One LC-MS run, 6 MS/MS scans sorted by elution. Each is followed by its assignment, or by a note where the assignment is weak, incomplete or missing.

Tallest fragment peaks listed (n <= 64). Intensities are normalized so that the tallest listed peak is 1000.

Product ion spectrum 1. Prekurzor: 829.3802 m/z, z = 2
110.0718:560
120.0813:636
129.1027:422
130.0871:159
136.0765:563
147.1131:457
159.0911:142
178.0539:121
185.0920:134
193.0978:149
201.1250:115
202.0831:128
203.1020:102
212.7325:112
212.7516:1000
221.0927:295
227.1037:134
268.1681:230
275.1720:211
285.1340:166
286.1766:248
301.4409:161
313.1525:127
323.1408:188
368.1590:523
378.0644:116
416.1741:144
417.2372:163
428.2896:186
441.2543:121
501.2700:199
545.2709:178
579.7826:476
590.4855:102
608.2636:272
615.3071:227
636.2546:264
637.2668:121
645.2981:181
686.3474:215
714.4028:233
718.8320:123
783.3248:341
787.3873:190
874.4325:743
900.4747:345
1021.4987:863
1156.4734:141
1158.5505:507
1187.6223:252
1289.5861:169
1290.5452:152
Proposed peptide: GYFMHFSTAGGPEGAK at M+1 - 0.99
PTMs: none; Calculated monoisotopic mass: 1655.7402 Da
Peak identities:
110.0718:560 [Imm-H]
120.0813:636 [Imm-F]
129.1027:422 [y1-H2O]
130.0871:159 [y1-NH3]
136.0765:563 [Imm-Y]
147.1131:457 [y1]
159.0911:142 [unknown]
178.0539:121 [unknown]
185.0920:134 [unknown]
193.0978:149 [a2]
201.1250:115 [y2-NH3]
202.0831:128 [unknown]
203.1020:102 [unknown]
212.7325:112 [unknown]
212.7516:1000 [unknown]
221.0927:295 [b2]
227.1037:134 [internal PE]
268.1681:230 [unknown]
275.1720:211 [y3]
285.1340:166 [internal HF]
286.1766:248 [unknown]
301.4409:161 [unknown]
313.1525:127 [unknown]
323.1408:188 [unknown]
368.1590:523 [b3]
378.0644:116 [unknown]
416.1741:144 [internal FMH]
417.2372:163 [unknown]
428.2896:186 [unknown]
441.2543:121 [unknown]
501.2700:199 [y5]
545.2709:178 [unknown]
579.7826:476 [y12++]
590.4855:102 [unknown]
608.2636:272 [a5]
615.3071:227 [y7]
636.2546:264 [b5]
637.2668:121 [unknown]
645.2981:181 [y13++]
686.3474:215 [y8]
714.4028:233 [unknown]
718.8320:123 [y14++]
783.3248:341 [b6]
787.3873:190 [y9]
874.4325:743 [y10]
900.4747:345 [unknown]
1021.4987:863 [y11]
1156.4734:141 [b11]
1158.5505:507 [y12]
1187.6223:252 [unknown]
1289.5861:169 [y13]
1290.5452:152 [unknown]

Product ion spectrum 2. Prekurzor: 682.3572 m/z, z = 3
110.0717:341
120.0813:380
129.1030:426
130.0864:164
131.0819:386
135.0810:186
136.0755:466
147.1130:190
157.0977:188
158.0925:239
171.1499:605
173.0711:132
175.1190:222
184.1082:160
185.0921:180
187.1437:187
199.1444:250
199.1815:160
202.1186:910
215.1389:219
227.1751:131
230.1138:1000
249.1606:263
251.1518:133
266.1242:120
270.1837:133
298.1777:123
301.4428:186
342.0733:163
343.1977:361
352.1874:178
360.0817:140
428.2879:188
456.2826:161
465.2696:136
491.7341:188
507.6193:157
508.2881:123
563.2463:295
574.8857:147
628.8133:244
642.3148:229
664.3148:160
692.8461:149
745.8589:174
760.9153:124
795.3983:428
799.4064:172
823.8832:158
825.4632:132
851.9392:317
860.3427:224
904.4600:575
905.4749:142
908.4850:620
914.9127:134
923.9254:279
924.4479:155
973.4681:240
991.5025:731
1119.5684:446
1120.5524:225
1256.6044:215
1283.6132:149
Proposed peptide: [+57.0215]-TALIVYAHQSPASFNAAAR - 0.45 / something else - 0.55
Peak identities:
110.0717:341 [Imm-H]
120.0813:380 [Imm-F]
129.1030:426 [unknown]
130.0864:164 [unknown]
131.0819:386 [a1]
135.0810:186 [unknown]
136.0755:466 [Imm-Y]
147.1130:190 [unknown]
157.0977:188 [internal SP-CO]
158.0925:239 [y1-NH3]
171.1499:605 [unknown]
173.0711:132 [unknown]
175.1190:222 [y1]
184.1082:160 [unknown]
185.0921:180 [internal SP]
187.1437:187 [unknown]
199.1444:250 [unknown]
199.1815:160 [internal LI-CO]
202.1186:910 [a2]
215.1389:219 [unknown]
227.1751:131 [internal LI]
230.1138:1000 [b2]
249.1606:263 [unknown]
251.1518:133 [unknown]
266.1242:120 [internal HQ]
270.1837:133 [unknown]
298.1777:123 [unknown]
301.4428:186 [unknown]
342.0733:163 [unknown]
343.1977:361 [b3]
352.1874:178 [unknown]
360.0817:140 [unknown]
428.2879:188 [a4]
456.2826:161 [b4]
465.2696:136 [unknown]
491.7341:188 [unknown]
507.6193:157 [unknown]
508.2881:123 [unknown]
563.2463:295 [unknown]
574.8857:147 [unknown]
628.8133:244 [y12++]
642.3148:229 [unknown]
664.3148:160 [unknown]
692.8461:149 [unknown]
745.8589:174 [y14++]
760.9153:124 [unknown]
795.3983:428 [y15++]
799.4064:172 [unknown]
823.8832:158 [unknown]
825.4632:132 [unknown]
851.9392:317 [y16++]
860.3427:224 [unknown]
904.4600:575 [y9]
905.4749:142 [unknown]
908.4850:620 [y17++]
914.9127:134 [unknown]
923.9254:279 [unknown]
924.4479:155 [unknown]
973.4681:240 [unknown]
991.5025:731 [y10]
1119.5684:446 [y11]
1120.5524:225 [unknown]
1256.6044:215 [y12]
1283.6132:149 [unknown]

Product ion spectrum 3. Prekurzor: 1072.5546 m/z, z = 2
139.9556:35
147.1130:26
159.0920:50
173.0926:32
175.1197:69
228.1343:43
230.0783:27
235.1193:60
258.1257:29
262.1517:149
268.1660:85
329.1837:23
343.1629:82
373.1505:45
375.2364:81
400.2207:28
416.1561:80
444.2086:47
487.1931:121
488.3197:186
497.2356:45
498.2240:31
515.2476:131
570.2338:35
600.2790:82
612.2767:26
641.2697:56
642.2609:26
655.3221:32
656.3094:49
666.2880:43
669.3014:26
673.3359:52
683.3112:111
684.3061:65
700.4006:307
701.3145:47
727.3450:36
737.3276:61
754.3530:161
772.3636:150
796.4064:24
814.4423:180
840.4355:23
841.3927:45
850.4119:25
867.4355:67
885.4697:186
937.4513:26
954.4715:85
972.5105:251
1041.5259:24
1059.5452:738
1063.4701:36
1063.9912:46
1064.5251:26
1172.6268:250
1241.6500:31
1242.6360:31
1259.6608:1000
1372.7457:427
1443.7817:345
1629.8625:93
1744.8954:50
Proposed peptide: ATINDWAISISSANPDLISR - 0.99
PTMs: none; Calculated monoisotopic mass: 2143.0909 Da
Peak identities:
139.9556:35 [unknown]
147.1130:26 [unknown]
159.0920:50 [Imm-W]
173.0926:32 [b2]
175.1197:69 [y1]
228.1343:43 [internal IN]
230.0783:27 [internal ND]
235.1193:60 [unknown]
258.1257:29 [internal WA]
262.1517:149 [y2]
268.1660:85 [b3-H2O]
329.1837:23 [internal TIN]
343.1629:82 [internal IND]
373.1505:45 [internal DWA]
375.2364:81 [y3]
400.2207:28 [b4]
416.1561:80 [internal NDW]
444.2086:47 [internal TIND]
487.1931:121 [internal NDWA]
488.3197:186 [y4]
497.2356:45 [b5-H2O]
498.2240:31 [b5-NH3]
515.2476:131 [b5]
570.2338:35 [unknown]
600.2790:82 [unknown]
612.2767:26 [unknown]
641.2697:56 [unknown]
642.2609:26 [unknown]
655.3221:32 [unknown]
656.3094:49 [unknown]
666.2880:43 [unknown]
669.3014:26 [unknown]
673.3359:52 [unknown]
683.3112:111 [b6-H2O]
684.3061:65 [b6-NH3]
700.4006:307 [y6]
701.3145:47 [unknown]
727.3450:36 [unknown]
737.3276:61 [unknown]
754.3530:161 [b7-H2O]
772.3636:150 [b7]
796.4064:24 [unknown]
814.4423:180 [y7]
840.4355:23 [unknown]
841.3927:45 [unknown]
850.4119:25 [unknown]
867.4355:67 [b8-H2O]
885.4697:186 [unknown]
937.4513:26 [unknown]
954.4715:85 [b9-H2O]
972.5105:251 [y9]
1041.5259:24 [y10-H2O]
1059.5452:738 [y10]
1063.4701:36 [unknown]
1063.9912:46 [unknown]
1064.5251:26 [unknown]
1172.6268:250 [y11]
1241.6500:31 [y12-H2O]
1242.6360:31 [y12-NH3]
1259.6608:1000 [y12]
1372.7457:427 [y13]
1443.7817:345 [y14]
1629.8625:93 [y15]
1744.8954:50 [y16]

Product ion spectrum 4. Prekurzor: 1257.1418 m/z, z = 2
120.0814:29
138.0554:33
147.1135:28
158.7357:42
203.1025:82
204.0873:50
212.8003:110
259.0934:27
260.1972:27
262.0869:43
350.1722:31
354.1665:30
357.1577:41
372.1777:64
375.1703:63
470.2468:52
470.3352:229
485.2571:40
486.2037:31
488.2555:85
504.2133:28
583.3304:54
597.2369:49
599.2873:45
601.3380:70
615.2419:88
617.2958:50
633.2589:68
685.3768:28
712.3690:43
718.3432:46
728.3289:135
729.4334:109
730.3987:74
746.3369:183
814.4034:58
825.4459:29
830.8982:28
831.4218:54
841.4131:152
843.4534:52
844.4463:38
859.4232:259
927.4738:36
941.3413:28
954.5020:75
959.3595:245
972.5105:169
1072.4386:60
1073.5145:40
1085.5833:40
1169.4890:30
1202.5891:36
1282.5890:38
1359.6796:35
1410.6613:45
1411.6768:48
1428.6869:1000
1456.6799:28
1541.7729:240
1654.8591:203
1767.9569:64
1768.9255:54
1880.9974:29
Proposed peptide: no peptide assigned

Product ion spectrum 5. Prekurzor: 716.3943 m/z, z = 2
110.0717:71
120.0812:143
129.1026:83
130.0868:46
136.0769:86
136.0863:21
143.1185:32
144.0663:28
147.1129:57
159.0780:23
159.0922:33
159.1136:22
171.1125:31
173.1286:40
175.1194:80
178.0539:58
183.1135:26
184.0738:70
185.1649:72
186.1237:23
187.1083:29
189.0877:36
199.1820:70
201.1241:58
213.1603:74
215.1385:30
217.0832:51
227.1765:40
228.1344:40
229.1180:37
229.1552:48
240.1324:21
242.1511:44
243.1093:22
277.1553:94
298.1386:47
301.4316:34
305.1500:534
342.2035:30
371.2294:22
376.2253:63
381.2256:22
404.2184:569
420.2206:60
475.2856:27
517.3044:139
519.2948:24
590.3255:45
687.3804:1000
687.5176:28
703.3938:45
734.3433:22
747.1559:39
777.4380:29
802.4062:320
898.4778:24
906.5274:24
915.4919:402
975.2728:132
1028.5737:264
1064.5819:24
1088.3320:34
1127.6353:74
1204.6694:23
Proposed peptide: [+27.9949]-YIVILDPAVSTGR - 0.90
PTMs: formylation on the N-terminus; Calculated monoisotopic mass: 1430.7769 Da
Peak identities:
110.0717:71 [unknown]
120.0812:143 [unknown]
129.1026:83 [unknown]
130.0868:46 [unknown]
136.0769:86 [Imm-Y]
136.0863:21 [unknown]
143.1185:32 [internal AV-CO]
144.0663:28 [unknown]
147.1129:57 [unknown]
159.0780:23 [internal TG]
159.0922:33 [unknown]
159.1136:22 [internal VS-CO]
171.1125:31 [internal AV]
173.1286:40 [unknown]
175.1194:80 [y1]
178.0539:58 [unknown]
183.1135:26 [unknown]
184.0738:70 [unknown]
185.1649:72 [internal IV-CO]
186.1237:23 [unknown]
187.1083:29 [internal VS]
189.0877:36 [internal ST]
199.1820:70 [internal IL-CO]
201.1241:58 [internal LD-CO]
213.1603:74 [internal IV]
215.1385:30 [unknown]
217.0832:51 [unknown]
227.1765:40 [internal IL]
228.1344:40 [unknown]
229.1180:37 [internal LD]
229.1552:48 [unknown]
240.1324:21 [unknown]
242.1511:44 [unknown]
243.1093:22 [unknown]
277.1553:94 [a2]
298.1386:47 [unknown]
301.4316:34 [unknown]
305.1500:534 [b2]
342.2035:30 [internal ILD]
371.2294:22 [unknown]
376.2253:63 [a3]
381.2256:22 [unknown]
404.2184:569 [b3]
420.2206:60 [y4]
475.2856:27 [unknown]
517.3044:139 [b4]
519.2948:24 [y5]
590.3255:45 [y6]
687.3804:1000 [y7]
687.5176:28 [unknown]
703.3938:45 [unknown]
734.3433:22 [unknown]
747.1559:39 [unknown]
777.4380:29 [unknown]
802.4062:320 [y8]
898.4778:24 [unknown]
906.5274:24 [unknown]
915.4919:402 [y9]
975.2728:132 [unknown]
1028.5737:264 [y10]
1064.5819:24 [unknown]
1088.3320:34 [unknown]
1127.6353:74 [y11]
1204.6694:23 [unknown]

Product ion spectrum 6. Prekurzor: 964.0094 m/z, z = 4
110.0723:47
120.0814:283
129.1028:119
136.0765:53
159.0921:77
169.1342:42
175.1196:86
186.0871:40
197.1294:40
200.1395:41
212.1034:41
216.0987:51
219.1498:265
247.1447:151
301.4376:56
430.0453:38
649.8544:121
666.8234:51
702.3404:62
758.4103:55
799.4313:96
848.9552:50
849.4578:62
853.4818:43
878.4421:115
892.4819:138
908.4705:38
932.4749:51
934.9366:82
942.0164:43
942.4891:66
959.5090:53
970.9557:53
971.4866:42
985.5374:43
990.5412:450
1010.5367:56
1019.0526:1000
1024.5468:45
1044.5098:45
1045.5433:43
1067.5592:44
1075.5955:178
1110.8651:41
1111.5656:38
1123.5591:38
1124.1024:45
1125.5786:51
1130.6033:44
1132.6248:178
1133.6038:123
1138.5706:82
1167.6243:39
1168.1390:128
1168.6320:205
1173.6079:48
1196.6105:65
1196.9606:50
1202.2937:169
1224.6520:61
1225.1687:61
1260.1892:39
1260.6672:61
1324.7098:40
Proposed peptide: FVSQGDEQALKEALANIGPVSVAIDATRPQFIFYR at M+2 - 0.90
PTMs: none; Calculated monoisotopic mass: 3850.0054 Da
Peak identities:
110.0723:47 [unknown]
120.0814:283 [Imm-F]
129.1028:119 [unknown]
136.0765:53 [Imm-Y]
159.0921:77 [unknown]
169.1342:42 [internal PV-CO]
175.1196:86 [y1]
186.0871:40 [internal QG]
197.1294:40 [internal PV]
200.1395:41 [unknown]
212.1034:41 [unknown]
216.0987:51 [internal SQ]
219.1498:265 [a2]
247.1447:151 [b2]
301.4376:56 [unknown]
430.0453:38 [unknown]
649.8544:121 [y10++]
666.8234:51 [b12++]
702.3404:62 [b13++]
758.4103:55 [unknown]
799.4313:96 [y13++]
848.9552:50 [y14++]
849.4578:62 [y14++ isotope]
853.4818:43 [unknown]
878.4421:115 [unknown]
892.4819:138 [y15++]
908.4705:38 [unknown]
932.4749:51 [unknown]
934.9366:82 [unknown]
942.0164:43 [y16++]
942.4891:66 [unknown]
959.5090:53 [unknown]
970.9557:53 [unknown]
971.4866:42 [unknown]
985.5374:43 [unknown]
990.5412:450 [y17++]
1010.5367:56 [y18-NH3++]
1019.0526:1000 [y18++]
1024.5468:45 [unknown]
1044.5098:45 [unknown]
1045.5433:43 [unknown]
1067.5592:44 [unknown]
1075.5955:178 [y19++]
1110.8651:41 [unknown]
1111.5656:38 [unknown]
1123.5591:38 [unknown]
1124.1024:45 [y20-NH3++]
1125.5786:51 [unknown]
1130.6033:44 [y31+++]
1132.6248:178 [y20++]
1133.6038:123 [unknown]
1138.5706:82 [unknown]
1167.6243:39 [unknown]
1168.1390:128 [y21++]
1168.6320:205 [y21++ isotope]
1173.6079:48 [unknown]
1196.6105:65 [unknown]
1196.9606:50 [unknown]
1202.2937:169 [y33+++]
1224.6520:61 [unknown]
1225.1687:61 [unknown]
1260.1892:39 [y23++]
1260.6672:61 [unknown]
1324.7098:40 [y24++]

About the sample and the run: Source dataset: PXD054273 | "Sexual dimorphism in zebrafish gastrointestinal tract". The sample was sourced from Danio rerio. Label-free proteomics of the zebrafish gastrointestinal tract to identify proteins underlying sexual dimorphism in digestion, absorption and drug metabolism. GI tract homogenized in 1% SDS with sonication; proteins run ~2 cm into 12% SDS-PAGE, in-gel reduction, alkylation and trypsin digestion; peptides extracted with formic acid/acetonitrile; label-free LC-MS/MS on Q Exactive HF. Sample details: material: gastrointestinal tract. Peptides were generated by digestion with trypsin. Fragmentation was carried out by HCD, with Q Exactive HF as the instrument.